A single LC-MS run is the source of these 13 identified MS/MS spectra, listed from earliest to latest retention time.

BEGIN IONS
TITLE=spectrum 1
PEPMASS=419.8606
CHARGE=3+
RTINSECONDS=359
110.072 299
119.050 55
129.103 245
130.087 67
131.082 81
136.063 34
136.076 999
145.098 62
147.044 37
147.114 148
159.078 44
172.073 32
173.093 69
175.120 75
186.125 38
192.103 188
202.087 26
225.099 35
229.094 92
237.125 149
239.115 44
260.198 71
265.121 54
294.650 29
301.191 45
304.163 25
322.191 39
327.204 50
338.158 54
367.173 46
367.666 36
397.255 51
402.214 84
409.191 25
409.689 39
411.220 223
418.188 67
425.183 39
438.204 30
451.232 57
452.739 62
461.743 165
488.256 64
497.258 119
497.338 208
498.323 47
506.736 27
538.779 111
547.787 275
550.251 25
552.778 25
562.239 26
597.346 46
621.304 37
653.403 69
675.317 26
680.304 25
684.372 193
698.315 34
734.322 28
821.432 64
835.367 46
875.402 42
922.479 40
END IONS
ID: SASHGETHEFR
Posterior probability: 90%
Calculated mass: 1256.5534 Da; Bond coverage: 8 of 10; Source protein: Chaperone protein HtpG (htpG, A0A4P6HHB8)
Peak annotations: 110.072 = imm. H, 131.082 = a2, 159.078 = b2, 175.120 = y1, 294.650 = y4++, 322.191 = y2, 338.158 = y8+++, 367.173 = y9+++, 409.689 = y6++, 438.204 = y7++, 451.232 = y3, 506.736 = y8++, 550.251 = y9++, 875.402 = y7

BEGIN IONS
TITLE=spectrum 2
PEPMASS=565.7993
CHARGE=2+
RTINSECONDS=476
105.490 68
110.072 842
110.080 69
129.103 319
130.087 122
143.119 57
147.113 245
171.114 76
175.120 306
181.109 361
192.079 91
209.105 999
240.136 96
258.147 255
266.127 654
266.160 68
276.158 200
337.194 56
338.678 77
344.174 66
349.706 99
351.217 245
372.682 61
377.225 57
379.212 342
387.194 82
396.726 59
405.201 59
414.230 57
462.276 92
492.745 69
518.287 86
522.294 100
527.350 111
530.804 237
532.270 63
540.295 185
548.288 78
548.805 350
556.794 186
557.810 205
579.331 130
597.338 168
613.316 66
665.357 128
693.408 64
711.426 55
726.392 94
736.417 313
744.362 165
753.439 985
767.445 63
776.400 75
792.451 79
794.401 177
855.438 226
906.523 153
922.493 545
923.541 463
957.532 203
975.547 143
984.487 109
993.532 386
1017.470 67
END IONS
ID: HAKEFLEEK
Posterior probability: 99%
Calculated mass: 1129.5768 Da; Bond coverage: 8 of 8; Source protein: Glutaredoxin family protein (C3Y92_02785, A0A4P6HGF8)
Peak annotations: 110.072 = imm. H, 129.103 = y1-H2O, 130.087 = y1-NH3, 147.113 = y1, 181.109 = a2, 209.105 = b2, 258.147 = y2-H2O, 276.158 = y2, 337.194 = b3, 387.194 = y3-H2O, 405.201 = y3, 492.745 = b8++, 518.287 = y4, 556.794 = prec-H2O++, 613.316 = b5, 665.357 = y5, 726.392 = b6, 776.400 = y6-H2O, 794.401 = y6, 855.438 = b7, 922.493 = y7, 984.487 = b8, 993.532 = y8

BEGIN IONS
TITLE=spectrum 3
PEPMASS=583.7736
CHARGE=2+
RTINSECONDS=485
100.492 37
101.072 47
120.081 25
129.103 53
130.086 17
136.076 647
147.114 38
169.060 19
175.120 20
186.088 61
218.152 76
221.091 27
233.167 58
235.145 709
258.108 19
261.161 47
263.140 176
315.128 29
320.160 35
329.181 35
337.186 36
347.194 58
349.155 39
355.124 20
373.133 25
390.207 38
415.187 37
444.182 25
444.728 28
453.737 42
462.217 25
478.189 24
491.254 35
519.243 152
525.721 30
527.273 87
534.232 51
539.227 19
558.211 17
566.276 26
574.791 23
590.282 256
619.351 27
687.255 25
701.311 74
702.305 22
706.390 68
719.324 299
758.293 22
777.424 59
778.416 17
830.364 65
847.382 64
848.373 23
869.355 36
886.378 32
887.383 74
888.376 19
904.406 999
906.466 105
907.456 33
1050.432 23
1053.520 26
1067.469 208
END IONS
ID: VYGQEAGDEAK
Posterior probability: 99%
Calculated mass: 1165.5251 Da; Bond coverage: 10 of 10; Source protein: DNA topoisomerase 1 (topA, A0A4V0YRD0)
Peak annotations: 101.072 = imm. Q, 129.103 = y1-H2O, 130.086 = y1-NH3, 136.076 = imm. Y, 147.114 = y1, 186.088 = internal-GQ, 218.152 = y2, 221.091 = internal-YG, 235.145 = a2, 258.108 = internal-QE, 263.140 = b2, 320.160 = b3, 329.181 = y3-H2O, 347.194 = y3, 349.155 = internal-YGQ, 415.187 = y8-H2O++, 462.217 = y4, 519.243 = y5, 525.721 = y10-NH3++, 590.282 = y6, 701.311 = y7-H2O, 702.305 = y7-NH3, 719.324 = y7, 830.364 = y8-NH3, 847.382 = y8, 887.383 = y9-NH3, 904.406 = y9, 1067.469 = y10
Probably mixed in: IFEASKTSAGR (2+, m/z 583.81): 175.120 = y1, 261.161 = b2, 390.207 = b3, 619.351 = y6, 706.390 = y7, 777.424 = y8, 906.466 = y9

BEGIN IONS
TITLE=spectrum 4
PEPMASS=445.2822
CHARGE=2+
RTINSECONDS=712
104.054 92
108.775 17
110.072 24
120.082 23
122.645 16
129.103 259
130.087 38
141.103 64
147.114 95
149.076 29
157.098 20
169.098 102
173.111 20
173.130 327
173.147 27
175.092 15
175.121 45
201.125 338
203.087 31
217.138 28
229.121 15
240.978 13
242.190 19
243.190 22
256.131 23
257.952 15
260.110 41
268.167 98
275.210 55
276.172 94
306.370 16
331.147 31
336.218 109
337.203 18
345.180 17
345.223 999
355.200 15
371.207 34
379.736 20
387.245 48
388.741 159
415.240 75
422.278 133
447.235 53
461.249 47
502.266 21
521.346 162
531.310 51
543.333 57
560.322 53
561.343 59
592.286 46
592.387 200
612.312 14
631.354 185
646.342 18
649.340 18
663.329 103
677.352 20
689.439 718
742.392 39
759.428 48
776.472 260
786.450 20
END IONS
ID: ISPAVFKK
Posterior probability: 99%
Calculated mass: 888.5433 Da; Bond coverage: 7 of 7; Source protein: Recombination-associated protein RdgC (C3Y92_15500, A0A4P6HRP3)
Peak annotations: 120.082 = imm. F, 129.103 = y1-H2O, 130.087 = y1-NH3, 141.103 = internal-PA-CO, 147.114 = y1, 169.098 = internal-PA, 173.130 = a2, 201.125 = b2, 256.131 = internal-SPA, 268.167 = internal-PAV, 275.210 = y2, 276.172 = internal-FK, 345.223 = y6++, 355.200 = internal-SPAV, 379.736 = y7-H2O++, 388.741 = y7++, 415.240 = internal-PAVF, 422.278 = y3, 521.346 = y4, 543.333 = internal-PAVFK, 592.387 = y5, 689.439 = y6, 776.472 = y7

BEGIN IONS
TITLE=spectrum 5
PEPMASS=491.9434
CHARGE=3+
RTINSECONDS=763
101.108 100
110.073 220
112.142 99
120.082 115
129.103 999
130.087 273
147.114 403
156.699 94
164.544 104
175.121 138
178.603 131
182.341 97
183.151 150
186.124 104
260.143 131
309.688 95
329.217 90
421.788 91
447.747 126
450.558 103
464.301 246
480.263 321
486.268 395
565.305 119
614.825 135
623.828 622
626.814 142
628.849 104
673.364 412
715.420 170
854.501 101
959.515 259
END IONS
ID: KVTWPTREETVK
Posterior probability: 99%
Calculated mass: 1472.7987 Da; Bond coverage: 6 of 11; Source protein: Protein translocase subunit SecE (secE, A0A4P6HK99)
Peak annotations: 101.108 = a1, 129.103 = y1-H2O, 130.087 = y1-NH3, 147.114 = y1, 329.217 = b3, 480.263 = y8++, 486.268 = prec-NH3+++, 614.825 = b10++, 623.828 = y10++, 673.364 = y11++, 959.515 = y8

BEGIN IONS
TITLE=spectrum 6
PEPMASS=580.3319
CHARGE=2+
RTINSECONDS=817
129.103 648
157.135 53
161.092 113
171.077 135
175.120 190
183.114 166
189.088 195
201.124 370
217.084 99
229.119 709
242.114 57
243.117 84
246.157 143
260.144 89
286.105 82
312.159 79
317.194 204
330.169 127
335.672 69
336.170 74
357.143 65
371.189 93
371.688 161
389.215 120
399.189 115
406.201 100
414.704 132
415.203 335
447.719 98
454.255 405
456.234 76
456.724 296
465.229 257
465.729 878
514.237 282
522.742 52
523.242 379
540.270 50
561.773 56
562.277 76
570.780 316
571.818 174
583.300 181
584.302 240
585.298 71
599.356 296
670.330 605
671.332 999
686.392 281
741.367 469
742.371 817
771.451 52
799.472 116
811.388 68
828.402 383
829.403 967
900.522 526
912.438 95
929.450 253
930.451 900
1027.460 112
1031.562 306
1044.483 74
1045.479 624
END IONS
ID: KMTLSPIGGQK
Posterior probability: 90%
Calculated mass: 1158.6431 Da; Bond coverage: 6 of 10; Source protein: 30S ribosomal protein S1 (C3Y92_12240, A0A4P6HRL5)
Peak annotations: 129.103 = y1-H2O, 243.117 = b2-NH3, 260.144 = b2, 389.215 = y4, 571.818 = prec-NH3++, 599.356 = y6, 686.392 = y7, 771.451 = b7, 799.472 = y8, 900.522 = y9, 1031.562 = y10

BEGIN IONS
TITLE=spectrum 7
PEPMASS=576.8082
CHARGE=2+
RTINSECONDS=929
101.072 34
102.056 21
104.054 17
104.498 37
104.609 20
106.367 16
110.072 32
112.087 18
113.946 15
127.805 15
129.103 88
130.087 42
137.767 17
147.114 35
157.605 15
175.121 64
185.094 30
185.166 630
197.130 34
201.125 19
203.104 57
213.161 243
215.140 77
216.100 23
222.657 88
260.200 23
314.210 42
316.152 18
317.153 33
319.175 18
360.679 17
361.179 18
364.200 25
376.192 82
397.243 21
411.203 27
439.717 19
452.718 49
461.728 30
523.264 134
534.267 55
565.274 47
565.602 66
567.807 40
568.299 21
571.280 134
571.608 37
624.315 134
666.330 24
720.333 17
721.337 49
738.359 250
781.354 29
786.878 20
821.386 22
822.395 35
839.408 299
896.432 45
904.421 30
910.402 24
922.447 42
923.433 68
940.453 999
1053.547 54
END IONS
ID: VITTNTFGGSR
Posterior probability: 99%
Calculated mass: 1151.5935 Da; Bond coverage: 8 of 10; Source protein: Methionine synthase (C3Y92_10120, A0A4V0YQU9)
Peak annotations: 112.087 = imm. R-NH3, 175.121 = y1, 185.094 = internal-TT-H2O, 185.166 = a2, 197.130 = internal-IT-H2O, 203.104 = internal-TT, 213.161 = b2, 215.140 = internal-IT, 216.100 = internal-TN, 314.210 = b3, 319.175 = y3, 360.679 = y7-H2O++, 397.243 = b4-H2O, 411.203 = y8-H2O++, 461.728 = y9-H2O++, 523.264 = y5, 567.807 = prec-H2O++, 568.299 = prec-NH3++, 624.315 = y6, 721.337 = y7-NH3, 738.359 = y7, 839.408 = y8, 922.447 = y9-H2O, 923.433 = y9-NH3, 940.453 = y9, 1053.547 = y10

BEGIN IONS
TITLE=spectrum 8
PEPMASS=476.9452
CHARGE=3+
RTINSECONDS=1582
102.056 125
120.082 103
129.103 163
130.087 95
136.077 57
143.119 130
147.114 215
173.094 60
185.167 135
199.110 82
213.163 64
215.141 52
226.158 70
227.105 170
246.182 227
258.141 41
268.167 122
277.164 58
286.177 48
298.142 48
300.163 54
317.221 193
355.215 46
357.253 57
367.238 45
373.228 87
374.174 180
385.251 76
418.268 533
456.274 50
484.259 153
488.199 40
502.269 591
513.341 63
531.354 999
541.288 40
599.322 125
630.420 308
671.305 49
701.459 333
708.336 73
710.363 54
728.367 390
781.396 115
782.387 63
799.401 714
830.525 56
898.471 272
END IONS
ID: KPFEPEAVLTAVK
Posterior probability: 99%
Calculated mass: 1427.8024 Da; Bond coverage: 11 of 12; Source protein: Response regulator (C3Y92_14665, A0A4P6I3E0)
Peak annotations: 102.056 = imm. E, 120.082 = imm. F, 129.103 = y1-H2O, 130.087 = y1-NH3, 147.114 = y1, 173.094 = internal-TA, 185.167 = internal-VL-CO, 199.110 = internal-EP-CO, 213.163 = internal-VL, 215.141 = internal-LT, 226.158 = b2, 227.105 = internal-EP, 246.182 = y2, 268.167 = internal-LTA-H2O, 286.177 = internal-LTA, 298.142 = internal-PEA, 300.163 = b5++, 317.221 = y3, 355.215 = b3-H2O, 373.228 = b3, 374.174 = internal-PFE, 418.268 = y4, 484.259 = b4-H2O, 502.269 = b4, 513.341 = y5-H2O, 531.354 = y5, 599.322 = b5, 630.420 = y6, 671.305 = internal-PFEPEA, 701.459 = y7, 728.367 = b6, 781.396 = b7-H2O, 799.401 = b7, 898.471 = b8

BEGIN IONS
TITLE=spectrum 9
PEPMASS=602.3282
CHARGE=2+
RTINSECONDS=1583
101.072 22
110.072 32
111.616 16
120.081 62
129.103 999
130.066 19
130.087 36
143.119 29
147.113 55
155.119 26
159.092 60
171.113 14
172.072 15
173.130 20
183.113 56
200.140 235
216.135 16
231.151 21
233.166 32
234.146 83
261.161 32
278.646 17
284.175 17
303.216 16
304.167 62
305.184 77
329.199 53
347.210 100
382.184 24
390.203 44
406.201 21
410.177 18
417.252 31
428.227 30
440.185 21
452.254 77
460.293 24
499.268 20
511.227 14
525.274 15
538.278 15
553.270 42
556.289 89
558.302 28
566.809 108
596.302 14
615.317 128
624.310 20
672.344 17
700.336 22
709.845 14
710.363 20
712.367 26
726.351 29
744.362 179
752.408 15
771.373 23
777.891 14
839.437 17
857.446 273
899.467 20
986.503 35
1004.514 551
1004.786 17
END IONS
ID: AKFLEYFASK
Posterior probability: 99%
Calculated mass: 1202.6336 Da; Bond coverage: 9 of 9; Source protein: Alanine--tRNA ligase (alaS, A0A4P6HHZ8)
Peak annotations: 120.081 = imm. F, 129.103 = y1-H2O, 130.087 = y1-NH3, 147.113 = y1, 183.113 = b2-NH3, 200.140 = b2, 216.135 = y2-H2O, 233.166 = internal-FL-CO, 234.146 = y2, 261.161 = internal-FL, 305.184 = y3, 329.199 = b3-H2O, 347.210 = b3, 390.203 = internal-FLE, 406.201 = internal-LEY, 440.185 = internal-EYF, 452.254 = y4, 460.293 = b4, 553.270 = internal-FLEY, 566.809 = y9++, 615.317 = y5, 726.351 = y6-H2O, 744.362 = y6, 752.408 = b6, 839.437 = y7-H2O, 857.446 = y7, 899.467 = b7, 986.503 = y8-H2O, 1004.514 = y8

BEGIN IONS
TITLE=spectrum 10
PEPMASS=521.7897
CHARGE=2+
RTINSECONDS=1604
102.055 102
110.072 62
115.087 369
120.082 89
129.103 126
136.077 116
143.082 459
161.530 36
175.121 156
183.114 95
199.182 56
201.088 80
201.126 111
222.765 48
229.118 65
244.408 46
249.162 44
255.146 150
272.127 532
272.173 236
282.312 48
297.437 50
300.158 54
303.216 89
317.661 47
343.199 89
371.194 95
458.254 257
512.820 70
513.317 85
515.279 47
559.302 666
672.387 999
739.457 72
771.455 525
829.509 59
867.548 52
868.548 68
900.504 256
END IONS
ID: AAEVLTWPR
Posterior probability: 99%
Calculated mass: 1041.5607 Da; Bond coverage: 7 of 8; Source protein: Enoyl-CoA hydratase/isomerase family protein (C3Y92_15150, A0A4P6HMN6)
Peak annotations: 102.055 = imm. E, 115.087 = a2, 143.082 = b2, 175.121 = y1, 201.088 = internal-AE, 201.126 = internal-EV-CO, 229.118 = internal-EV, 255.146 = y2-NH3, 272.127 = b3, 272.173 = y2, 300.158 = internal-AEV, 343.199 = a4, 371.194 = b4, 458.254 = y3, 559.302 = y4, 672.387 = y5, 771.455 = y6, 900.504 = y7

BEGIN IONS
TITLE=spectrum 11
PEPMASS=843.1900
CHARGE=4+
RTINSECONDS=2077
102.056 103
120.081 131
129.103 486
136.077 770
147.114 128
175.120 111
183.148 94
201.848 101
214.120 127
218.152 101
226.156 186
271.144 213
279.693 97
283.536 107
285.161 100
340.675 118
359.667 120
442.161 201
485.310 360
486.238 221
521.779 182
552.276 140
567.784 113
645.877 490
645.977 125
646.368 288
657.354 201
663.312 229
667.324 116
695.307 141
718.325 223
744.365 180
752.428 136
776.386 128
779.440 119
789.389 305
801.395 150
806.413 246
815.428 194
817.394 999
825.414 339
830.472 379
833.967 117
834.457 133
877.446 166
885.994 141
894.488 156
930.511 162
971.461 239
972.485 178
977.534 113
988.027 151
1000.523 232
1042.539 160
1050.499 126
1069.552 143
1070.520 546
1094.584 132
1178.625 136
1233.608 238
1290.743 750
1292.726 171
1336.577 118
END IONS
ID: LRADDM(ox)VPGVYYDAQGVNVPVMVEHLPLQK
Posterior probability: 90%
Calculated mass: 3368.6897 Da; Bond coverage: 11 of 29; Source protein: Large ribosomal subunit protein bL25 (rplY, A0A4P6HIM1)
Peak annotations: 102.056 = imm. E, 129.103 = y1-H2O, 136.077 = imm. Y, 147.114 = y1, 214.120 = internal-VN, 271.144 = internal-GVN, 285.161 = internal-QGV, 359.667 = b6++, 442.161 = internal-YYD, 485.310 = y4, 486.238 = b9++, 645.877 = y11++, 695.307 = internal-PGVYYD, 718.325 = b6, 752.428 = y13++, 817.394 = b7, 830.472 = y15++, 885.994 = y16-NH3++, 894.488 = y16++, 971.461 = b9, 1042.539 = a10, 1070.520 = b10, 1233.608 = b11, 1290.743 = y11

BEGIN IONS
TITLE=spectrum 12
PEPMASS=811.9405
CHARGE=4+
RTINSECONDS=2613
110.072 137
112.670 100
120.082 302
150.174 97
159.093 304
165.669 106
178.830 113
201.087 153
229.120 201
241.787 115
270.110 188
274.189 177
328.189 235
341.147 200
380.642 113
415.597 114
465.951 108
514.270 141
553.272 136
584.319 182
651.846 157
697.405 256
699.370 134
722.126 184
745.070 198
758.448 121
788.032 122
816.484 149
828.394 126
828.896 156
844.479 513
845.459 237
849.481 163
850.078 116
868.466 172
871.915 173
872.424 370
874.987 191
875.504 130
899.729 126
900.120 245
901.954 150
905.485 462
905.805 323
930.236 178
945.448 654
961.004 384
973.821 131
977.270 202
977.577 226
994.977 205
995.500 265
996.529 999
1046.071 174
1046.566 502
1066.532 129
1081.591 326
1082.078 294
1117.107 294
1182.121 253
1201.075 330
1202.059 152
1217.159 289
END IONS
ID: LDVWQGLAEAAVAGDWTRPELHAGQAITIR
Posterior probability: 90%
Calculated mass: 3243.6789 Da; Bond coverage: 12 of 29; Source protein: DNA mismatch repair protein MutS (mutS, A0A4P6HQQ4)
Peak annotations: 110.072 = imm. H, 159.093 = imm. W, 229.120 = b2, 328.189 = b3, 514.270 = b4, 745.070 = y21+++, 758.448 = y7, 868.466 = y25+++, 874.987 = y15++, 961.004 = y17++, 995.500 = b9-NH3, 996.529 = y18++, 1046.071 = y19++, 1066.532 = b10-NH3, 1081.591 = y20++, 1117.107 = y21++, 1217.159 = y23++

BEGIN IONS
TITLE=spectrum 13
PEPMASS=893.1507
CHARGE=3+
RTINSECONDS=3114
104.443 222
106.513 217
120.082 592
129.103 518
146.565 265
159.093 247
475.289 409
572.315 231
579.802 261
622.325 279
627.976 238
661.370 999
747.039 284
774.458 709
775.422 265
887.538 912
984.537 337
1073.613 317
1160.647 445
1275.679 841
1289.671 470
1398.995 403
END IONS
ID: EKADKGELLFGTIDSWLIWNLTK
Posterior probability: 90%
Calculated mass: 2676.4163 Da; Bond coverage: 10 of 22; Source protein: Glycerol kinase (glpK, A0A4P6I2I3)
Peak annotations: 120.082 = imm. F, 129.103 = y1-H2O, 159.093 = imm. W, 475.289 = y4, 572.315 = b5, 661.370 = y5, 774.458 = y6, 887.538 = y7, 984.537 = b9, 1073.613 = y8, 1160.647 = y9, 1275.679 = y10, 1289.671 = b12

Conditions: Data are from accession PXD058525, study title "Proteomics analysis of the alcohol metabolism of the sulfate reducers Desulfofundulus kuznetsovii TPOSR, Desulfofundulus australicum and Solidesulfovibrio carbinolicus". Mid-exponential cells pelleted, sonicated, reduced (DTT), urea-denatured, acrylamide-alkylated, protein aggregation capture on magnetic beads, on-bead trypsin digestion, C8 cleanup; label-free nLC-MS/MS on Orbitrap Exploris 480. The protein sample was treated with trypsin for digestion. MS/MS on Orbitrap Exploris 480, fragmentation by HCD.